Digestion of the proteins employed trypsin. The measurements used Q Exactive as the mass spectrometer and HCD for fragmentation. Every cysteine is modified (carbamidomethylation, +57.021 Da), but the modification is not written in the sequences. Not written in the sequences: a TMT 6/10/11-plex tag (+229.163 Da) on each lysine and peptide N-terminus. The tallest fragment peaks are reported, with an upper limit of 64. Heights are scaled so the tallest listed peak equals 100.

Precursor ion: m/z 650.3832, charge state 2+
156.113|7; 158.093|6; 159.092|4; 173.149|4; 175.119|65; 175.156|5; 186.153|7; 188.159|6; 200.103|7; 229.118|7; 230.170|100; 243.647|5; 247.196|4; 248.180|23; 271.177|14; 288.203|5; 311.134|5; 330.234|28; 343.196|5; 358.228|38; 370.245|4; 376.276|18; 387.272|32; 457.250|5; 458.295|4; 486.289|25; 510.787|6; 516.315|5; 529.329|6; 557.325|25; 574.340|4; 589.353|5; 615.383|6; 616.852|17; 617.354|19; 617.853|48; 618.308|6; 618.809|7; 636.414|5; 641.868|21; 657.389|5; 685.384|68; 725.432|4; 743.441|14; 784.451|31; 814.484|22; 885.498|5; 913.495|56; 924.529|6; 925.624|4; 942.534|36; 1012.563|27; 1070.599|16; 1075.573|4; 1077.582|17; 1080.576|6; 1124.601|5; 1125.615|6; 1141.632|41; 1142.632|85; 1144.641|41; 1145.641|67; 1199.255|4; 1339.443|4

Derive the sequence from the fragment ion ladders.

The precursor ion (m/z 650.3832, charge 2+) has a neutral mass of 1298.752 Da.

y series read C-terminus first; origin at water plus a proton (19.018):
y1 175.119: +156.101 = R
y2 288.203: +113.084 = L/I
y3 387.272: +99.069 = V
y4 516.315: +129.043 = E
y5 615.383: +99.068 = V
y6 743.441: +128.058 = Q
y7 814.484: +71.043 = A
y8 942.534: +128.050 = Q
From: last y ion; to: whole peptide (MH+); difference: 357.23 = Q with the terminal +229.16

Reading from the N-terminal end, the b series starts at a proton (1.007):
b1 358.228: +357.221 = Q with the terminal +229.16
b2 486.289: +128.061 = Q
b3 557.325: +71.036 = A
b4 685.384: +128.059 = Q
b5 784.451: +99.067 = V
b6 913.495: +129.044 = E
b7 1012.563: +99.068 = V
Gap between the last b ion and the whole peptide (MH+, less water): 269.19 = a gap that may be L/I + R (this step gives no order)

Peptide matched to the spectrum: QQAQVEVIR, computed mass 1298.751 Da. The ladders do not distinguish L from I.

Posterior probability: 0.99
Peak annotations:
| m/z | ion |
|---|---|
| 158.093 | y1-NH3 |
| 175.119 | y1 |
| 200.103 | QA internal |
| 229.118 | VE internal |
| 230.170 | tag ion |
| 271.177 | y2-NH3 |
| 288.203 | y2 |
| 330.234 | a1 |
| 358.228 | b1 |
| 370.245 | y3-NH3 |
| 387.272 | y3 |
| 458.295 | a2 |
| 486.289 | b2 |
| 516.315 | y4 |
| 529.329 | a3 |
| 557.325 | b3 |
| 615.383 | y5 |
| 641.868 | precursor-NH3²⁺ |
| 657.389 | a4 |
| 685.384 | b4 |
| 725.432 | y6-H2O |
| 743.441 | y6 |
| 784.451 | b5 |
| 814.484 | y7 |
| 885.498 | a6 |
| 913.495 | b6 |
| 924.529 | y8-H2O |
| 942.534 | y8 |
| 1012.563 | b7 |